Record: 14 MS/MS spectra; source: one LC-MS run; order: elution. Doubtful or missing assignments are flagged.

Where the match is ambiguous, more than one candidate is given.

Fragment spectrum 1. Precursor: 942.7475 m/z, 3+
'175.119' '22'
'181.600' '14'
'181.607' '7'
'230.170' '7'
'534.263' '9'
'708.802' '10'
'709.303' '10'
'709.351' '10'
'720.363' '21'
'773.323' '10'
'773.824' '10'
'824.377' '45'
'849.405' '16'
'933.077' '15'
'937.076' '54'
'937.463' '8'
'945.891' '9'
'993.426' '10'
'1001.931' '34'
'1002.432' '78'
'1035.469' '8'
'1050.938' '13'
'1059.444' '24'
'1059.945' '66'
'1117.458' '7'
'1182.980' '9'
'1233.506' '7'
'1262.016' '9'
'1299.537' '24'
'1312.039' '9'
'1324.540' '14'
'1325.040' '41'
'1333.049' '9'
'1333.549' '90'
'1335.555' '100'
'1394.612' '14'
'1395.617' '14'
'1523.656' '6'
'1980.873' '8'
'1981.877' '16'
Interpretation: [+304.2071]-GTMDDISQEEGSSQGEESVSGSQR plus a sodium ion in place of a proton (+21.982 Da), site not determined [toss-up]
Assignments:
y1 175.12
y5 534.26
b4 709.35
y7 720.36
y15++ 773.32
y15++ 13C 773.82
b5 824.38
y8 849.41
p-NH3+++ 937.08
b6 937.46
y19-NH3++ 993.43
y19++ 1001.93
y19++ 13C 1002.43
y10 1035.47
y20-NH3++ 1050.94
y20++ 1059.44
y14 1394.61
y14 13C 1395.62

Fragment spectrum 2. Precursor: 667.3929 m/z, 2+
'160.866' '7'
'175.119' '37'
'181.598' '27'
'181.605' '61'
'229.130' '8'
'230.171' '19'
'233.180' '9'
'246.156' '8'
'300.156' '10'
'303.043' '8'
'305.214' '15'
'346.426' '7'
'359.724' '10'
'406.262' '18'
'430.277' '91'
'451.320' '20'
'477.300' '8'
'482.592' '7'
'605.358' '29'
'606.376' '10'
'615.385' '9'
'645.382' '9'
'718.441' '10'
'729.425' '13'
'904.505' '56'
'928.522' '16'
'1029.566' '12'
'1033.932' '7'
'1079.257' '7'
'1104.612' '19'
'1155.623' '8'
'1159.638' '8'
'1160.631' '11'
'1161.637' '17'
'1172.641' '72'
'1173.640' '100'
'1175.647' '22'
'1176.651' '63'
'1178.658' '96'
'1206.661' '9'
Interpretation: [+304.2071]-TAQLADLAAR [near certain]
Source protein: Vinculin (Vcl, Q64727)
Cleavage: one end was not made by the enzyme
Order not shown by the fragments: A5-D6, L7-A8
Assignments:
y1 175.12
y2-NH3 229.13
y2 246.16
LAD internal 300.16
whole tag 305.21
b1 406.26
y4 430.28
b2 477.30
b3 605.36
b4 718.44
y7 729.43
b6 904.51
y9 928.52

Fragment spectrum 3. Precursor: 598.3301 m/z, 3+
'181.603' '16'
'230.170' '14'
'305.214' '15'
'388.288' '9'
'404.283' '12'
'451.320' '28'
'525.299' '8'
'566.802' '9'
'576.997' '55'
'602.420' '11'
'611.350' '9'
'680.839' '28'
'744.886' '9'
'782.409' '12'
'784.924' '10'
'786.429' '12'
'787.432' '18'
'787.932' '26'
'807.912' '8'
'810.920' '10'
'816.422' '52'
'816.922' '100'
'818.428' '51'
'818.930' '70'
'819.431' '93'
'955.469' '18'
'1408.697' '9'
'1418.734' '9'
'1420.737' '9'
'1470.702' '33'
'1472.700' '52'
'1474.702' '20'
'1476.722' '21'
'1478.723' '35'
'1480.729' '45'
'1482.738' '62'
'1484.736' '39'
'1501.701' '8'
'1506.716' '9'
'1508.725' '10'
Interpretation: [+304.2071]-VQEQLSMAEK[+304.2071] plus a sodium ion in place of a proton (+21.982 Da), site not determined [long shot]; else [+304.2071]-VM[+15.9949]GPPSSGTRLQSR [long shot]
More than one peptide fits the precursor and some of the fragments.
Assignments, taking the likeliest candidate:
whole tag 305.21
b1 404.28
y1 451.32
y7++ 566.80

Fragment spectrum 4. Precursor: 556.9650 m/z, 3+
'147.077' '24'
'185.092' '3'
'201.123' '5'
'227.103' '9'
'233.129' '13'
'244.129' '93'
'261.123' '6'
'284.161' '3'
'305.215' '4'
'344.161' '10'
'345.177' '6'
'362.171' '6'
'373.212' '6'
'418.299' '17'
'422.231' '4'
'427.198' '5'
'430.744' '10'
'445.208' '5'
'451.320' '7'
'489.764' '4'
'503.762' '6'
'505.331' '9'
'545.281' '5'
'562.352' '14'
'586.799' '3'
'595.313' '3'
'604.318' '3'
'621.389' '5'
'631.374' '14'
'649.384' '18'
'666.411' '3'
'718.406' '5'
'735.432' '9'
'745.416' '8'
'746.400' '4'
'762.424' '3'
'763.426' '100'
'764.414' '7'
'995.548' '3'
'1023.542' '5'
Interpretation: [+304.2071]-LSGSNPYTTVTPQ [near certain]
Source protein: Alpha-actinin-4 (Actn4, P57780)
Cleavage: one end was not made by the enzyme
Order not shown by the fragments: P6-Y7, T8-V10
Assignments:
y1 147.08
TV internal 201.12
y2-NH3 227.10
PY-CO internal 233.13
y2 244.13
PY internal 261.12
whole tag 305.22
PYT-H2O internal 344.16
y3 345.18
PYT internal 362.17
b1 418.30
b2 505.33
b3 562.35
a4 621.39
b4-H2O 631.37
b4 649.38
a5 735.43
b5-H2O 745.42
b5-NH3 746.40
b5 763.43
a7 995.55
b7 1023.54

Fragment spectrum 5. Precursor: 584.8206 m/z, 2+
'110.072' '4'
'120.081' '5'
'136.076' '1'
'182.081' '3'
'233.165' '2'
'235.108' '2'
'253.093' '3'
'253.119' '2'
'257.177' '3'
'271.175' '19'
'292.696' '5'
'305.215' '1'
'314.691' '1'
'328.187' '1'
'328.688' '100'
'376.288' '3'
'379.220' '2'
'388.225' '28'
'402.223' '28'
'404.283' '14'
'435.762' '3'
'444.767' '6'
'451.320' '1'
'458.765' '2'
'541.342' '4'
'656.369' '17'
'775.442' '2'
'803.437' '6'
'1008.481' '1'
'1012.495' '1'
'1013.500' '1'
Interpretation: [+304.2071]-VHDFIAY [near certain]
Source protein: Inhibitor of nuclear factor kappa-B kinase-interacting protein (Ikbip, Q9DBZ1)
Cleavage: one end was not made by the enzyme
Order not shown by the fragments: none
Assignments:
H immonium 110.07
F immonium 120.08
Y immonium 136.08
y1 182.08
y2-H2O 235.11
y2 253.12
whole tag 305.22
a1 376.29
b4++ 402.22
b1 404.28
b5++ 458.77
b2 541.34
b3 656.37
a4 775.44
b4 803.44

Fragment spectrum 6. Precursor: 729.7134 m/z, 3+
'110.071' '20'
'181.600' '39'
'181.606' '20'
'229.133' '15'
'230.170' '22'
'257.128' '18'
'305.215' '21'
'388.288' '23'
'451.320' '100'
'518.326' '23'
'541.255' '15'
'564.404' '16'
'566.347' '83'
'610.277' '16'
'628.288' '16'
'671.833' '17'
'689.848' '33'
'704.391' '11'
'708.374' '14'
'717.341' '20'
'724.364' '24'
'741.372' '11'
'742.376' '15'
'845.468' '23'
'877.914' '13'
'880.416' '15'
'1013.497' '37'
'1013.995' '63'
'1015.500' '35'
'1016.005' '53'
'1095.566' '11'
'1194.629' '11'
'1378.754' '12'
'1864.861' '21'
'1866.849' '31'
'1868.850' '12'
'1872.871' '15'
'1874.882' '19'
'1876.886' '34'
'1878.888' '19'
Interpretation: [+304.2071]-DC[+57.0215]TQAIVLDGSYSK[+304.2071] and a sodium ion in place of a proton (+21.982 Da), position not fixed by the fragments [toss-up]
Assignments:
whole tag 305.22
y1 451.32
y5 845.47
b5 880.42
y7 1095.57
y8 1194.63
y10 1378.75

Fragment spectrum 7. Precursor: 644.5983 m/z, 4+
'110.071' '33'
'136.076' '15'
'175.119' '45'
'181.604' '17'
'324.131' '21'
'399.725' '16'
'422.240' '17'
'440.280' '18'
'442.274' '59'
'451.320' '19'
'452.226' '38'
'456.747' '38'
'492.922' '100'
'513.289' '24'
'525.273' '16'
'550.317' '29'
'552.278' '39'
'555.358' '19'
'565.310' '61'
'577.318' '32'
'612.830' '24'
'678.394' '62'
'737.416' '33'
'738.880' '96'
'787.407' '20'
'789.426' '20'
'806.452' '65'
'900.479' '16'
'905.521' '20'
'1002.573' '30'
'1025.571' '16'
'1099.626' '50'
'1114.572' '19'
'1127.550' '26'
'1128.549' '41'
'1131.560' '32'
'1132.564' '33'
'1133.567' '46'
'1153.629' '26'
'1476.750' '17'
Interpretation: [+304.2071]-HLQDNIQHADPPVQILYNR [near certain]
Source protein: Eukaryotic translation initiation factor 3 subunit C (Eif3c, Q8R1B4)
Cleavage: one end was not made by the enzyme
Order not shown by the fragments: Q3-D4, H8-D10, Y17-N18
Assignments:
H immonium 110.07
Y immonium 136.08
y1 175.12
HAD internal 324.13
b4++ 399.73
PPVQ internal 422.24
b1 442.27
y3 452.23
b5++ 456.75
b10+++ 492.92
b6++ 513.29
b11+++ 525.27
y9++ 550.32
b2 555.36
y4 565.31
b7++ 577.32
y5 678.39
b10++ 738.88
b11++ 787.41
y6-NH3 789.43
y6 806.45
y7 905.52
y8 1002.57
b6 1025.57
y9 1099.63
b7 1153.63
b10 1476.75

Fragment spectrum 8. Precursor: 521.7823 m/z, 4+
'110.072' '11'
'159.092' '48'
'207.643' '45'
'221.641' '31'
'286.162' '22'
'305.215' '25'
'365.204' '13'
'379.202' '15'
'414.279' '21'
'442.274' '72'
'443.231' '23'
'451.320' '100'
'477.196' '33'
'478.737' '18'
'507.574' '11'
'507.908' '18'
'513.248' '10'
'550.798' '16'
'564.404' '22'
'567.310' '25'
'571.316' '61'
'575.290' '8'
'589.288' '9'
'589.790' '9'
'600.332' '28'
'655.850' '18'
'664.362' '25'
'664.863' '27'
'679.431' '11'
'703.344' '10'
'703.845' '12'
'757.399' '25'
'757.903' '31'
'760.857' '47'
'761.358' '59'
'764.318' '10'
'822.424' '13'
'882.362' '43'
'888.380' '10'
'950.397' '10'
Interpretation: [+304.2071]-HEWQVNGLDDIK[+304.2071] plus a sodium ion in place of a proton (+21.982 Da), site not determined [very likely]
Source protein: Cofilin-2 (Cfl2, P45591)
Assignments:
H immonium 110.07
W immonium 159.09
b1++ 221.64
b2++ 286.16
whole tag 305.22
b3++ 379.20
a1 414.28
b1 442.27
b4++ 443.23
y1 451.32
y7++ 550.80
y2 564.40
b2 571.32
y8++ 600.33
y9-NH3++ 655.85
y9++ 664.36
y9++ 13C 664.86
y3 679.43
b9++ 703.34
b9++ 13C 703.85
b3 757.40
b10++ 760.86
b10++ 13C 761.36

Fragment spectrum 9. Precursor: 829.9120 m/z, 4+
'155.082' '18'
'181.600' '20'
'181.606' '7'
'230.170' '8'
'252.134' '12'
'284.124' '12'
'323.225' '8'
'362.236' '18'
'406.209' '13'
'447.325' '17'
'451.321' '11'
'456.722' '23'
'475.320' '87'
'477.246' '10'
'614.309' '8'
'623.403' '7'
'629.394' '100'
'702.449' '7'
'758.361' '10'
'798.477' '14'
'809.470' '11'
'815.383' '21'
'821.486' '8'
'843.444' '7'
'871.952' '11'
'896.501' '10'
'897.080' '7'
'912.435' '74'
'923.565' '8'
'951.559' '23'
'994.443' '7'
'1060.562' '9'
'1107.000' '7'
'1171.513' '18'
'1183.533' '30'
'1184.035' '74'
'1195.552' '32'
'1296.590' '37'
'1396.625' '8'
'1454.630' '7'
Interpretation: [+304.2071]-GLPGPPGAPGPQGFQGPPGEPGEPGGSGPMGPR with a sodium ion in place of a proton (+21.982 Da) (unlocalised) [toss-up]
Assignments:
PG internal 155.08
PGP internal 252.13
PGE internal 284.12
b1 362.24
PGPPG internal 406.21
a2 447.33
y10++ 456.72
b2 475.32
PGPPGA internal 477.25
y6 614.31
b4 629.39
y8 758.36
y9 815.38
y10 912.44
a8 923.57
b8 951.56
y25++ 1183.53
y25++ 13C 1184.04
y13 1195.55

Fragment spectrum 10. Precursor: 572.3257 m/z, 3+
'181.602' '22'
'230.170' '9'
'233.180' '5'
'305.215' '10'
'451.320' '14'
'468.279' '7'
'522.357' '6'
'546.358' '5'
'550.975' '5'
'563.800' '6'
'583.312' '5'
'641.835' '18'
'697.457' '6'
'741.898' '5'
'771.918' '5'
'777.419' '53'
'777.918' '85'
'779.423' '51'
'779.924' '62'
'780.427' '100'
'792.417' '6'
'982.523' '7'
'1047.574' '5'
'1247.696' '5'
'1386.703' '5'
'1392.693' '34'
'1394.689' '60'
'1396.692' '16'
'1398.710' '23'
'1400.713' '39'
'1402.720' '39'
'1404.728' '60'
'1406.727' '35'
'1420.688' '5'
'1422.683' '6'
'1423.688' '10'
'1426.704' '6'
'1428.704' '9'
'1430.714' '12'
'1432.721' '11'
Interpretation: no confident match

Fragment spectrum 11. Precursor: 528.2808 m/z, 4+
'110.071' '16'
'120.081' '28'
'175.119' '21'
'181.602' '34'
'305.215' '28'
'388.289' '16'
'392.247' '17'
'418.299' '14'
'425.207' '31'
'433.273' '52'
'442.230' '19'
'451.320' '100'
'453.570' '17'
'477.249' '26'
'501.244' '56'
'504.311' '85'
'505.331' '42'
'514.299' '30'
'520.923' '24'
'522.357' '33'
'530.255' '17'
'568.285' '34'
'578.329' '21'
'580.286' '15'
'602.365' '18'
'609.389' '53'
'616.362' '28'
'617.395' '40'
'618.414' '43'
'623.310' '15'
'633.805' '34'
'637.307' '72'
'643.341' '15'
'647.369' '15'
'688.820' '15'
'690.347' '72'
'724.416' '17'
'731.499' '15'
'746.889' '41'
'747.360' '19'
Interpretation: [+304.2071]-QALVEFENIDSAK[+304.2071] and a calcium ion in place of two protons (+37.947 Da), position not fixed by the fragments [very likely]
Source protein: Heterogeneous nuclear ribonucleoprotein L-like (Hnrnpll, Q921F4)
Assignments:
F immonium 120.08
whole tag 305.22
b1 433.27
y1 451.32
b2 504.31
y2-NH3 505.33
y2 522.36
y3 609.39
b3 617.40
y9-H2O++ 688.82
y4 724.42
y10++ 747.36

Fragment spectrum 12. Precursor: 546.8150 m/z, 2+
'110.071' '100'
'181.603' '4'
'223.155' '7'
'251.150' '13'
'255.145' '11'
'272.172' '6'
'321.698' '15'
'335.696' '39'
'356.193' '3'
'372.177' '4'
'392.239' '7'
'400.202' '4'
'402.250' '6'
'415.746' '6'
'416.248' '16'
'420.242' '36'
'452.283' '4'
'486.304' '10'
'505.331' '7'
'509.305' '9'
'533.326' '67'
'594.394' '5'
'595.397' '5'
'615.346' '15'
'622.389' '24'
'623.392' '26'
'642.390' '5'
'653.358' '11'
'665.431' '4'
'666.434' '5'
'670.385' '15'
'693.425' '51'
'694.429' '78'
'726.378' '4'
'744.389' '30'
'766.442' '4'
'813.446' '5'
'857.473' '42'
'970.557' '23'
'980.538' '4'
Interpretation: [+304.2071]-FGLAHLM [very likely]
Source protein: Ubiquitin-fold modifier-conjugating enzyme 1 (Ufc1, Q9CR09)
Cleavage: one end was not made by the enzyme
Order not shown by the fragments: L6-M7
Assignments:
H immonium 110.07
y3 400.20
b5++ 415.75
b1 452.28
b2 509.31
a3 594.39
b3 622.39
a4 665.43
b4 693.43

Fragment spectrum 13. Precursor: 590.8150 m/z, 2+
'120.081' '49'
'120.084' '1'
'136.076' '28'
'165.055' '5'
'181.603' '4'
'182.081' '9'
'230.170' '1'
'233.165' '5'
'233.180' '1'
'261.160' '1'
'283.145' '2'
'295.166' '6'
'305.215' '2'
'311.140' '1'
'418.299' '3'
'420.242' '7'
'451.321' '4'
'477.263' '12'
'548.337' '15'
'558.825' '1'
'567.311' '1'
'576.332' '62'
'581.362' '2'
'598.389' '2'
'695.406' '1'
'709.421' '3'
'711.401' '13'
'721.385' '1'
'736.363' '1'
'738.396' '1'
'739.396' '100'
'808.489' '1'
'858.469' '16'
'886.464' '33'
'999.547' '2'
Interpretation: [+304.2071]-DGVYFLY [near certain]
Source protein: Adenylosuccinate synthetase isozyme 2 (Adss2, P46664)
Cleavage: one end was not made by the enzyme
Order not shown by the fragments: none
Assignments:
F immonium 120.08
Y immonium 136.08
y1 182.08
FL-CO internal 233.17
FL internal 261.16
YF-CO internal 283.15
y2 295.17
whole tag 305.22
YF internal 311.14
b1 420.24
b2 477.26
a3 548.34
b3 576.33
a4 711.40
b4-H2O 721.39
b4 739.40
a5 858.47
b5 886.46
b6 999.55

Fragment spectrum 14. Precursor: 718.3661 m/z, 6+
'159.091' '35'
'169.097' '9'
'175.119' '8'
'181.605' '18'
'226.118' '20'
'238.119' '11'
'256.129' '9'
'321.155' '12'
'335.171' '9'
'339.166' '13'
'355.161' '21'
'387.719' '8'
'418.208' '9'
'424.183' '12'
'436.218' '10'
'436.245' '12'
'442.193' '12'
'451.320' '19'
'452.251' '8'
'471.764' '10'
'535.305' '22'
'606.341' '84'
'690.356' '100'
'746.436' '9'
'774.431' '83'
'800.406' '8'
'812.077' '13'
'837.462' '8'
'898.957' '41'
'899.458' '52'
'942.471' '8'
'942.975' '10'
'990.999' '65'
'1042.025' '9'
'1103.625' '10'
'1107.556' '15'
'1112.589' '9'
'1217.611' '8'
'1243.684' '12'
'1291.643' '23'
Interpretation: [+304.2071]-TEAPAPASTIPQESWPGPTTPSPTSRPPWAVDPAFAER picked at isotope +1 [very likely]
Source protein: PDZ and LIM domain protein 7 (Pdlim7, Q3TJD7)
Order not shown by the fragments: T1-E2, P4-A5, P6-I10, P11-W15, P16-T20, P23-D32, P33-E37
Assignments:
W immonium 159.09
AP internal 169.10
y1 175.12
PQ internal 226.12
PAS-H2O internal 238.12
PAS internal 256.13
PQE internal 355.16
PQES internal 442.19
b2 535.31
b3 606.34
y6 690.36
a5 746.44
b5 774.43
y23+++ 812.08
y16++ 898.96
y16++ 13C 899.46
y17++ 942.47
y17++ 13C 942.98
y18++ 991.00
b9-H2O 1112.59
y23++ 1217.61
b10 1243.68

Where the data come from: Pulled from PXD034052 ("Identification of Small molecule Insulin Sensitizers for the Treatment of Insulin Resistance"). The sample derives from Mus musculus. The peptides come from proteins digested with trypsin. For these measurements the instrument was Orbitrap Eclipse and fragmentation was done by HCD.